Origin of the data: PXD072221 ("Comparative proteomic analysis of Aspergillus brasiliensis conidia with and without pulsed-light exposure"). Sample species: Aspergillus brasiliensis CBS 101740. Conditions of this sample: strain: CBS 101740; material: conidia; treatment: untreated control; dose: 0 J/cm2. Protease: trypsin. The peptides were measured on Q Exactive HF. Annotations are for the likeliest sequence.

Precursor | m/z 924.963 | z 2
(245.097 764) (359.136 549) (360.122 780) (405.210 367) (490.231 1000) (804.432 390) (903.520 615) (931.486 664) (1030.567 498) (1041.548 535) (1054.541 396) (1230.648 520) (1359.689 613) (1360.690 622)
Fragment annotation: 359.136 (PM(ox)N internal); 405.210 (LGAY internal); 490.231 (y4); 1030.567 (b9); 1230.648 (b11); 1359.689 (b12); 1360.690 (b12 isotope)
Peptide matches:
1. LLGAYLHYVAEEPM(ox)NI (probable, 90%)
Modified residues: oxidation on M14
Calculated mass: 1847.9128 Da
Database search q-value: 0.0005
From protein: Peptidase M20 dimerisation domain-containing protein (ASPBRDRAFT_37634, A0A1L9V3I0)
Neutral mass: 1847.911 Da
Order not shown by the fragments: L1-V9, A10-E11, P13-I16